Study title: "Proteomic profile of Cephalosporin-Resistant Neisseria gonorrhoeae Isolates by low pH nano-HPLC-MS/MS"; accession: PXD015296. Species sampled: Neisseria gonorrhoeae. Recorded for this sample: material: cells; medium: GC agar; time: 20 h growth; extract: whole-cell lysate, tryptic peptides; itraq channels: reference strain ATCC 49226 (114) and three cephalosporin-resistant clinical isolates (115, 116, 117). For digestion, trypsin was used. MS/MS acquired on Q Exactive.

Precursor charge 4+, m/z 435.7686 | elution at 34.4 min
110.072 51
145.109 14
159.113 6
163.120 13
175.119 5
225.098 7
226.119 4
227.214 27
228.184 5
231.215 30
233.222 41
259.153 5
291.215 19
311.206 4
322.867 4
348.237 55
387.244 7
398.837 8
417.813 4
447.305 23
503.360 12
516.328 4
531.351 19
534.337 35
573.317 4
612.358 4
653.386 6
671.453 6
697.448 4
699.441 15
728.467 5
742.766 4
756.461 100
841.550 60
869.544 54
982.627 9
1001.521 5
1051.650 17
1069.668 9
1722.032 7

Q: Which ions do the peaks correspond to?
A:
y1 +K[+144.1021] 291.215
y2 +G 348.237
y3 +V 447.305
y4 +S 534.337
b1 +[+144.1021]-N 259.153
b2 +K[+144.1021] 531.351
b4 +PA 699.441
b5 +G 756.461
b6 +I 869.544
b7 +I 982.627
b8 +S 1069.668
y4-H2O 516.328
y5-H2O 653.386
b8-H2O 1051.650
a2 503.360
a5 728.467
a6 841.550
internal SH 225.098
internal PAG 226.119
imm. H 110.072
tag ion 145.109

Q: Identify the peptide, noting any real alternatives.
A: [+144.1021]-NK[+144.1021]PAGIISHSVGK[+144.1021] [very high]

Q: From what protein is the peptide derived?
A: NAD(P)H-dependent oxidoreductase (E8M63_04870, A0AAX2TRQ4), residues 112 to 124; the same sequence is also encoded elsewhere (other genes: 2).

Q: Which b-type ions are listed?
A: b1, b2, b4, b5, b6, b7 and b8.

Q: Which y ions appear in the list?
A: y1, y2, y3 and y4.

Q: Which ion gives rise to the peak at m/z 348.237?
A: The annotation at m/z 348.237 is y2, which stands for the last 2 residues (GK), charge 1+.